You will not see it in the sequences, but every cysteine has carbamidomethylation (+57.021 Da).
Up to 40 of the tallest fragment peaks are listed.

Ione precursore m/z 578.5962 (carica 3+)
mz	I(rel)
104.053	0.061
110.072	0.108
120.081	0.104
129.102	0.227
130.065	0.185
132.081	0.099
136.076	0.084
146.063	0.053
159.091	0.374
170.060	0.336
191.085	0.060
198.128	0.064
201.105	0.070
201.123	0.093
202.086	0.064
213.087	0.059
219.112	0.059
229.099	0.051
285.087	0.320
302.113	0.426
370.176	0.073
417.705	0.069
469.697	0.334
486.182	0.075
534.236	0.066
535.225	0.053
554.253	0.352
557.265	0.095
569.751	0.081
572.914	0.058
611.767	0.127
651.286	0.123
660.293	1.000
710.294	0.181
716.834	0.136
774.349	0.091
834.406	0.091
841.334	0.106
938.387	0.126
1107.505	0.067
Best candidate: WDIPDGTDCHRKAY, very likely, 90%
PTMs: only the fixed ones
Monoisotopic mass: 1732.7628 Da
Bond coverage: 6 of 13
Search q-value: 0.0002
Order not fixed by the main ion series: G6-D8, C9-Y14
Labelled peaks: y6 at 834.406; y6++ at 417.705; y9 at 1107.505; y9++ at 554.253; y10++ at 611.767; y11++ at 660.293; y12++ at 716.834; y13++ at 774.349; b2 at 302.113; y11-H2O++ at 651.286; parent-NH3+++ at 572.914; int PD at 213.087; int PDGTD at 486.182; imm. H at 110.072; imm. Y at 136.076; imm. W at 159.091

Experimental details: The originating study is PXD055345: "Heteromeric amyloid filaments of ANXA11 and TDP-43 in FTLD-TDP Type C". The biological source of the sample is Homo sapiens. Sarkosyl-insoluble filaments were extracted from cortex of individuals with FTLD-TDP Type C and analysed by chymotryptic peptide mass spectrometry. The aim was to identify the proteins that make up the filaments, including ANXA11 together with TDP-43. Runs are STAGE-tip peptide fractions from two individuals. Experimental condition: material: prefrontal cortex, sarkosyl-insoluble filament extract; clinical group: FTLD-TDP type C; extract: sarkosyl-insoluble, chymotrypsin digest; fraction: 3. The protein sample was treated with chymotrypsin for digestion. The measurements used Q Exactive Plus as the mass spectrometer and HCD for fragmentation.